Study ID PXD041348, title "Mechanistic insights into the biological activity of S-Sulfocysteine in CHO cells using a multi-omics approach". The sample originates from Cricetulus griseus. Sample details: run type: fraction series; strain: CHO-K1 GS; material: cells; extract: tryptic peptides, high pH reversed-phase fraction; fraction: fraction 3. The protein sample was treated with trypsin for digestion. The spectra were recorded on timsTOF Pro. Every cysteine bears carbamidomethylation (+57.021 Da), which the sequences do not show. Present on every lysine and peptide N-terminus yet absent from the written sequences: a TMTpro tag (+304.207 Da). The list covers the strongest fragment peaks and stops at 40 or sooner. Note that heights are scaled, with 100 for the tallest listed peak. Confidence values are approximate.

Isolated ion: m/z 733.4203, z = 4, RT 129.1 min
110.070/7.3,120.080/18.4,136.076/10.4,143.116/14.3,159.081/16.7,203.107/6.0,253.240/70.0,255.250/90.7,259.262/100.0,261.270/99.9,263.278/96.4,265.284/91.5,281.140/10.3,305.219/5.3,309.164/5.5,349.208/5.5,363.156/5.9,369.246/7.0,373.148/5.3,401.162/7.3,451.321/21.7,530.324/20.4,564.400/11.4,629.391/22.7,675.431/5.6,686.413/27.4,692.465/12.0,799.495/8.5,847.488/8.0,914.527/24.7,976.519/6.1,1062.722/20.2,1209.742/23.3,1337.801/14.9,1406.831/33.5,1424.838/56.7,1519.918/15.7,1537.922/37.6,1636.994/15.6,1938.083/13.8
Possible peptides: {"KVPEFQSLVGEDATEQLK": 0.99}
PTMs: only the fixed ones; Formula: C113[13C]21H219N25[15N]6O40; Calculated monoisotopic mass: 2929.6582 Da; Error: -2.1 ppm; Matched intensity: 26%; Bond coverage: 9 of 17; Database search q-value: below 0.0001; Species: Cricetulus griseus; Precursor neutral mass: 2929.652 Da
Fragment ions:
m/z 120.08: imm F
m/z 451.32: y(1)
m/z 564.40: y(2)
m/z 675.43: y(3)-NH3
m/z 692.47: y(3)
m/z 1209.74: b(5)
m/z 1337.80: b(6)
m/z 1406.83: b(7)-H2O
m/z 1424.84: b(7)
m/z 1519.92: b(8)-H2O
m/z 1537.92: b(8)
m/z 1636.99: b(9)
m/z 1938.08: b(12)